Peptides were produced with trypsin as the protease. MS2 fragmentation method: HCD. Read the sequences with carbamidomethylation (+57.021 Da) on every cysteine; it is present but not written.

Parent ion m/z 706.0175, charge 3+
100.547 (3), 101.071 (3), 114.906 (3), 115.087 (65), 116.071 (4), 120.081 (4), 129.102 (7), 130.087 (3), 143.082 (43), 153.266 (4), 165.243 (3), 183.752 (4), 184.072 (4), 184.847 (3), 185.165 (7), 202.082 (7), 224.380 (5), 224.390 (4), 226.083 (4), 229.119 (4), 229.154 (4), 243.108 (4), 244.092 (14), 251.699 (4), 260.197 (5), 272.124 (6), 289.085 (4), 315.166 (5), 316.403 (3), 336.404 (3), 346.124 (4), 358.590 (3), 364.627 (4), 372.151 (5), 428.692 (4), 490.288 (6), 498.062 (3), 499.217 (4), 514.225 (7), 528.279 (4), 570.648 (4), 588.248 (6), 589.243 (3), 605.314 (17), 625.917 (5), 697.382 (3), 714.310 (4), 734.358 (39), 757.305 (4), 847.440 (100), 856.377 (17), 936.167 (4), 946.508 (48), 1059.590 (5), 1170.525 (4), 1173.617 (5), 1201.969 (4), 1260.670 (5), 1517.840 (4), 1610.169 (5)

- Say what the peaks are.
  101.071 [imm(Q)], 115.087 [a1], 129.102 [y1-H2O], 130.087 [y1-NH3], 143.082 [b1], 184.072 [int SN-H2O], 202.082 [int SN], 226.083 [int EN-H2O], 243.108 [int NQ], 244.092 [int EN], 260.197 [y2], 272.124 [b2], 315.166 [int SNL], 346.124 [int EDT], 372.151 [int ENQ], 490.288 [y4], 514.225 [b4], 605.314 [y5], 734.358 [y6], 757.305 [b6], 847.440 [y7], 856.377 [b7], 946.508 [y8], 1059.590 [y9], 1170.525 [b10], 1260.670 [y11]

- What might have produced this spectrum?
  {"(carb)-VENQENVSNLVIEDTELK": "99%"}

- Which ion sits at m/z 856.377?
  m/z 856.377 is identified as b7, representing the first 7 residues (VENQENV), charge 1+.